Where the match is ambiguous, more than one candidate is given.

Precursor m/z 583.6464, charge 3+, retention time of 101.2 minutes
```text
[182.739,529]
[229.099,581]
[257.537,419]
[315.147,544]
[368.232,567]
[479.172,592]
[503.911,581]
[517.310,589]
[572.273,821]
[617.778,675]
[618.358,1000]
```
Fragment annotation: y4 517.31, b5 572.27, y5 618.36
Matches:
1. TPMLEIVEAFTQTIR 60%

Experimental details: The sample is from Madurella mycetomatis. The sample: strain: MM55; material: mycelia; treatment: iron limitation; time: 7 days; medium: iron-deplete yeast nitrogen base with glucose and glutamine, pH 6.5; extract: SDS lysate, FASP tryptic digest. Digestion enzyme: trypsin. Instrument: Q Exactive (fragmentation by HCD).